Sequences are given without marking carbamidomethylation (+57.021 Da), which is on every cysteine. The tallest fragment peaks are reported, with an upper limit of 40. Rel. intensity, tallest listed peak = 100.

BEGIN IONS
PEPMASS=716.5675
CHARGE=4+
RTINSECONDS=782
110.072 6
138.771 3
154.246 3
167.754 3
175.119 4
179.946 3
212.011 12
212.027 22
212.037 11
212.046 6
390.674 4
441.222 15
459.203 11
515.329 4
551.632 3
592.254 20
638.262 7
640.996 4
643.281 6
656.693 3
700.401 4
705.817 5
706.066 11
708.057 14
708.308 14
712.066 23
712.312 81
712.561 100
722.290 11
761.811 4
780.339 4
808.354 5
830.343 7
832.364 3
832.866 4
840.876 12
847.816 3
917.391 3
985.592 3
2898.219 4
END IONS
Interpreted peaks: 110.072 is imm H | 175.119 is y1 | 390.674 is y6^2 | 441.222 is y3 | 459.203 is y7^2 | 592.254 is y9^2 | 643.281 is y5 | 700.401 is b5 | 712.066 is parent-H2O^4 | 712.312 is parent-NH3^4 | 712.561 is parent-NH3^4 M+1 | 761.811 is y12^2 | 780.339 is y6 | 808.354 is b19^3 | 830.343 is y13^2 | 832.364 is b13-NH3^2 | 832.866 is b13-NH3^2 M+1 | 840.876 is b13^2 | 917.391 is y7
Top hit: (carb)-RIHIHHDHDHHSDHEHHSDHER (probable, 90%)
Chemical formula: C117H163N49O38 | Calculated mass: 2862.2329 Da | Error: +2.8 ppm | Observed mass: 2862.241 Da | Order taken from the database: R1-H5, H6-D9, H11-D13, H14-E15, S18-D19, H20-E21

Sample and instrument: Sample: Homo sapiens. The sample: strain: U2OS; material: cells; method: Q Exactive HF; fraction: F1. Digest: trypsin. For these spectra the fragmentation method was HCD.